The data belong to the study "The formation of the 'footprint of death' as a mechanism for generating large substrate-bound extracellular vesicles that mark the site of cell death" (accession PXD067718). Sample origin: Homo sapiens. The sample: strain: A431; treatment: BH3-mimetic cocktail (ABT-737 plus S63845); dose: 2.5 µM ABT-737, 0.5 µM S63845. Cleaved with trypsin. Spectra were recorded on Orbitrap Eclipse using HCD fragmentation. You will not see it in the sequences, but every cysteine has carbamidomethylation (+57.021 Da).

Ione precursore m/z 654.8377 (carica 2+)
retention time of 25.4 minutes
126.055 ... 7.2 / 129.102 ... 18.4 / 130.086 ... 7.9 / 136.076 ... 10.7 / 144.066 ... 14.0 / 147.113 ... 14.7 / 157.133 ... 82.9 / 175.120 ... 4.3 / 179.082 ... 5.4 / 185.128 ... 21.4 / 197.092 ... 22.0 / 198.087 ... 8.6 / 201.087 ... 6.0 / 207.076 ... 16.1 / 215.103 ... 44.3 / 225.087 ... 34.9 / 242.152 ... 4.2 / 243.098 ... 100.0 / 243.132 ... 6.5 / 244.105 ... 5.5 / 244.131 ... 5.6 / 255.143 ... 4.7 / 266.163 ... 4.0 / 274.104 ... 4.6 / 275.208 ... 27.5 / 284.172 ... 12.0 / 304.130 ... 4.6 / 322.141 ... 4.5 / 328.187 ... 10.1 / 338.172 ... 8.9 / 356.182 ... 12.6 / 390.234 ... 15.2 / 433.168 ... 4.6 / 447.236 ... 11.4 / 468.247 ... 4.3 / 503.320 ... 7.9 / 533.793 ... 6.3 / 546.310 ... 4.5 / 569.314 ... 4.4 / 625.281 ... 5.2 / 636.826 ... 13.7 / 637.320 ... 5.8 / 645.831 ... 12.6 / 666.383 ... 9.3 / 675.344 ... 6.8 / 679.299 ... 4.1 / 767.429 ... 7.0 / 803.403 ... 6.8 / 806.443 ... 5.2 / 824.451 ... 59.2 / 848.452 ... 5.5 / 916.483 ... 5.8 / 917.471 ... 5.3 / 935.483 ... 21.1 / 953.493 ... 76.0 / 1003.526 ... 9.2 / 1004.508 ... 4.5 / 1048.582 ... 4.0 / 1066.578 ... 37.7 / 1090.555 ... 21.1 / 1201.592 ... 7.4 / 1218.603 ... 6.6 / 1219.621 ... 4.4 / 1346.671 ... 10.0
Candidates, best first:
  [Acetyl]-EAIEGTYIDKK | good
Modified residues: acetylation on the N-terminus; Calculated mass: 1307.6609 Da; Bonds covered: 10 of 10; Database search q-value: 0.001; From protein: Small ribosomal subunit protein uS17 (RPS11, P62280); Order taken from the database: none
Peak assignments:
* 129.102 = y1-H2O
* 130.086 = y1-NH3
* 136.076 = imm(Y)
* 144.066 = a1
* 147.113 = y1
* 157.133 = int AI-CO
* 185.128 = int AI
* 215.103 = a2
* 225.087 = b2-H2O
* 243.098 = b2
* 243.132 = int IE
* 244.131 = int DK
* 275.208 = y2
* 304.130 = int GTY-H2O
* 322.141 = int GTY
* 328.187 = a3
* 338.172 = b3-H2O
* 356.182 = b3
* 390.234 = y3
* 468.247 = y8-H2O²⁺
* 503.320 = y4
* 533.793 = y9²⁺
* 569.314 = y10²⁺
* 625.281 = b6-H2O
* 645.831 = p-H2O²⁺
* 666.383 = y5
* 767.429 = y6
* 806.443 = y7-H2O
* 824.451 = y7
* 935.483 = y8-H2O
* 953.493 = y8
* 1066.578 = y9